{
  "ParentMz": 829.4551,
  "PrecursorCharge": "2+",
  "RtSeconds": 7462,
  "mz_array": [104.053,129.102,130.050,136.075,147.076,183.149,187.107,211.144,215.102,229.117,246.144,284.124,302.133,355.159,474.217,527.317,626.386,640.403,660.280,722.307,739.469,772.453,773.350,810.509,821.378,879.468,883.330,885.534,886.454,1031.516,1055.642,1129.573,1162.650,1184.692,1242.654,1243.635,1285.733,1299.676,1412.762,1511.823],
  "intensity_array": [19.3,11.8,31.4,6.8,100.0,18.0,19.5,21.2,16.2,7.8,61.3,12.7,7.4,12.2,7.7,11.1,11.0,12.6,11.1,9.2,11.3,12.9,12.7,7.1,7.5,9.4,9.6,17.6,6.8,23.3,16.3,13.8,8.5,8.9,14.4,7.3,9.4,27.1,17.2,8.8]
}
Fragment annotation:
m/z 130.050: y1-NH3+
m/z 147.076: y1+
m/z 187.107: a2+
m/z 215.102: b2+
m/z 229.117: y2-NH3+
m/z 246.144: y2+
m/z 284.124: b3-H2O+
m/z 302.133: b3+
m/z 355.159: b4-H2O+
m/z 474.217: b5+
m/z 660.280: b7+
m/z 772.453: y7+
m/z 885.534: y8+
m/z 886.454: b9+
m/z 1055.642: y10+
m/z 1129.573: b11+
m/z 1184.692: y11+
m/z 1242.654: b12+
m/z 1285.733: y12+
m/z 1299.676: b13+
m/z 1412.762: b14+
m/z 1511.823: b15+
What it could be:
* DVSATEGILKDIGLVQ (99%)
Formula: C72H124N18O26; Monoisotopic mass: 1656.8934 Da; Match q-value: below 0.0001; Order taken from the database: D1-V2, K10-D11

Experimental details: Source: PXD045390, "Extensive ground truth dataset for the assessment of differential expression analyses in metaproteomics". Proteins were digested with trypsin. Tandem mass spectra were obtained on Orbitrap Exploris 480 by means of HCD fragmentation.